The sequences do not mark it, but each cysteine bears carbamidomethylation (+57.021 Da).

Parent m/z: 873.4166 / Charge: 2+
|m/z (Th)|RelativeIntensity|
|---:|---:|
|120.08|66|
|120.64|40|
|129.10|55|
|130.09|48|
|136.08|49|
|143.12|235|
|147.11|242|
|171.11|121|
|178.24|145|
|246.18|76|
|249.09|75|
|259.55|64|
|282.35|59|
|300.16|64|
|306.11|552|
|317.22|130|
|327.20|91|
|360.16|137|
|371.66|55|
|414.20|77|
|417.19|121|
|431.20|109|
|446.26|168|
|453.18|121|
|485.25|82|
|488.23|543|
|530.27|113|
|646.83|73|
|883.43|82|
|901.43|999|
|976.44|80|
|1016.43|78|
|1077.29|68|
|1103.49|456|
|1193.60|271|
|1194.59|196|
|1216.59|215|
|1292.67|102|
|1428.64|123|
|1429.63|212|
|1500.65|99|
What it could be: {"AVMDLISDPSAGTPEDK": "very strong, 99%"}
Explained intensity: 53% | Bonds covered: 8 of 16 | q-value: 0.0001 | Precursor neutral mass: 1744.819 Da | Order taken from the database: A1-V2, M3-D4, P9-T13, P14-D16
Matched peaks:
147.11 → y1
488.23 → y4
901.43 → y9
1016.43 → y10
1103.49 → y11
1216.59 → y12
171.11 → b2
417.19 → b4
530.27 → b5
129.10 → y1-H2O
130.09 → y1-NH3
883.43 → y9-H2O
143.12 → a2
360.16 → internal MDL
414.20 → internal PSAGT

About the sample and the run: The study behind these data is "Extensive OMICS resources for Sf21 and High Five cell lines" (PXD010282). Organisms in this study: Spodoptera frugiperda and Trichoplusia ni. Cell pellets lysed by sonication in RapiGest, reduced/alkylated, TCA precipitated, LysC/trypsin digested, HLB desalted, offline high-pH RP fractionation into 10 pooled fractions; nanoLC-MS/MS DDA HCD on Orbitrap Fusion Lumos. Sample details: strain: High Five; material: cells; extract: tryptic peptides, high pH reversed-phase prefractionated; method: MaxQuant Andromeda peak list, HCD FTMS. Proteins were subjected to digestion with trypsin. Charge deconvolution was applied to those fragments whose charge was readable.